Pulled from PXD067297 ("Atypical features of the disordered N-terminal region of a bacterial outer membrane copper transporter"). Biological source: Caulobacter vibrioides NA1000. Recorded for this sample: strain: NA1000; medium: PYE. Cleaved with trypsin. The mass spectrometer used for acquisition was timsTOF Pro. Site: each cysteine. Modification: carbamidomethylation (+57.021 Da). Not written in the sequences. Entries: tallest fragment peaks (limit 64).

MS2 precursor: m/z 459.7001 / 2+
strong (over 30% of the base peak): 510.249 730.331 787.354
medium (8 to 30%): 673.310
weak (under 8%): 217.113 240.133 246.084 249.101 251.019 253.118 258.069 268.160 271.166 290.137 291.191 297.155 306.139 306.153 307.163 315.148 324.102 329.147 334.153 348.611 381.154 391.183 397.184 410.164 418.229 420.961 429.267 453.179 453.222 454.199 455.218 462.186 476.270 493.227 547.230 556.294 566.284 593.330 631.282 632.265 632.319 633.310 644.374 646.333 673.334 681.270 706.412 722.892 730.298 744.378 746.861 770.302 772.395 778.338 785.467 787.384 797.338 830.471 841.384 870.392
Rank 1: MGGYGFMR (confident)
Calculated mass: 917.3888 Da
Precursor error: -3.4 ppm
Explained intensity: 57%
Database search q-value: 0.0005
Organism: Caulobacter vibrioides
Order taken from the database: M7-R8
Fragment assignments: 306.153 = y2+; 453.222 = y3+; 493.227 = y4-NH3+; 510.249 = y4+; 673.310 = y5+; 730.331 = y6+; 787.354 = y7+